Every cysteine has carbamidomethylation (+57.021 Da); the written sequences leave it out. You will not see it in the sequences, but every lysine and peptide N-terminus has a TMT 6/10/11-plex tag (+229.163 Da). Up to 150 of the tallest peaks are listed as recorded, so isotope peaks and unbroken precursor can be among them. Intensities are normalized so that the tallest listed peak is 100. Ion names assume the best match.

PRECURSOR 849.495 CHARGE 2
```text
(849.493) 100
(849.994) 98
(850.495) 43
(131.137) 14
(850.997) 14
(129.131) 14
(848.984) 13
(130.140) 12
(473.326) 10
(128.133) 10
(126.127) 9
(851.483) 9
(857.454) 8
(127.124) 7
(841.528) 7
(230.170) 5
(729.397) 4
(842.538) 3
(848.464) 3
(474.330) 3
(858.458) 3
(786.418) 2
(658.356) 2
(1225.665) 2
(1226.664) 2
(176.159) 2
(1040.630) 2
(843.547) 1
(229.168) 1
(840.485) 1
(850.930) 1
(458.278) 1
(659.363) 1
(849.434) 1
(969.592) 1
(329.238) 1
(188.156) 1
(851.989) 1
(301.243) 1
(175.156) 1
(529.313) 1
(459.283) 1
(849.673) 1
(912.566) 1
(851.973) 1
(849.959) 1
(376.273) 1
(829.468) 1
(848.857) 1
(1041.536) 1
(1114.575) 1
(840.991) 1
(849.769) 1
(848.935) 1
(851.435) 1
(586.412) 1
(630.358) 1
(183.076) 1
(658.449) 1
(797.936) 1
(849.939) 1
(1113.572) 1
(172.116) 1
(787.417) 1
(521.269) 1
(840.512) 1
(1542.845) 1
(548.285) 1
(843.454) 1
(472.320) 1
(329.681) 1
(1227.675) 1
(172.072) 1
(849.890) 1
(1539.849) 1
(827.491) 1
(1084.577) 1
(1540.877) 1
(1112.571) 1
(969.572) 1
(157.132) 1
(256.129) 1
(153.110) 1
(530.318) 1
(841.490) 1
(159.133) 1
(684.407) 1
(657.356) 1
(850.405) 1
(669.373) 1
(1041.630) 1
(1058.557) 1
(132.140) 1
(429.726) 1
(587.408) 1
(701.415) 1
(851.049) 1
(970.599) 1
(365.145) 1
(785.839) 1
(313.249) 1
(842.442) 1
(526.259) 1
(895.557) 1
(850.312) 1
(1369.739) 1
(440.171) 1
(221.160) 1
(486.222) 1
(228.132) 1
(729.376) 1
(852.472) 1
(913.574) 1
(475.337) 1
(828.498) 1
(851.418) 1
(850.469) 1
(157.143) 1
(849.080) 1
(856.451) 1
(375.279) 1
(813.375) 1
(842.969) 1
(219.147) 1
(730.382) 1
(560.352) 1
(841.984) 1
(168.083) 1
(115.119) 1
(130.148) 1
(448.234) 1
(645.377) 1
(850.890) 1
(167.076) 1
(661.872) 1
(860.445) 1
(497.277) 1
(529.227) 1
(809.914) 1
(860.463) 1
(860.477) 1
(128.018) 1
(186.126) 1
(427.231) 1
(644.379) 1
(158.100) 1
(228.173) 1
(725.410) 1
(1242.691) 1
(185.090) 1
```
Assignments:
376.273 → y1 +K
473.326 → y2 +P
586.412 → y3 +L
841.528 → y6 +PSA
912.566 → y7 +A
969.592 → y8 +G
1040.630 → y9 +A
1369.739 → y12 +EAE
329.238 → b1 +V
458.278 → b2 +E
529.313 → b3 +A
658.356 → b4 +E
729.397 → b5 +A
786.418 → b6 +G
857.454 → b7 +A
1041.536 → b9 +PS
1112.571 → b10 +A
1225.665 → b11 +L
895.557 → y7-NH3
301.243 → a1
1084.577 → a10
840.485 → prec-H2O^2
849.493 → prec^2
185.090 → int(PS)
256.129 → int(APS)
230.170 → cleaved tag
126.127 → tag reporter
127.124 → tag reporter
128.133 → tag reporter
129.131 → tag reporter
130.140 → tag reporter
130.148 → tag reporter
131.137 → tag reporter
132.140 → tag reporter isotope
459.283 → b2 isotope
474.330 → y2 isotope
475.337 → y2 2nd isotope
530.318 → b3 isotope
659.363 → b4 isotope
787.417 → b6 isotope
840.991 → prec-H2O^2 isotope
841.490 → prec-H2O^2 2nd isotope
841.984 → prec-H2O^2 3rd isotope
842.538 → y6 isotope
843.547 → y6 2nd isotope
858.458 → b7 isotope
913.574 → y7 isotope
970.599 → y8 isotope
1041.630 → y9 isotope
1113.572 → b10 isotope
1114.575 → b10 2nd isotope
1226.664 → b11 isotope
1227.675 → b11 2nd isotope
Candidates: {"VEAEAGAPSALPK": "firm, 99%"}
Molecular formula: C70[13C]8H130N16[15N]2O23
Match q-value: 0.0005
Stretches of unproven order: P8-S9

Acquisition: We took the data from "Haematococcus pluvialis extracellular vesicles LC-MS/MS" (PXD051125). Conditions of this sample: organism: Haematococcus pluvialis; material: extracellular vesicles from culture medium; treatment: high light (350 µmol/m2/s) and sodium acetate (45 mM) stress; extract: exosome protein extraction kit, tryptic peptides; method: TMT labelling, HPLC fractionation, LC-MS/MS. Digestion enzyme: trypsin.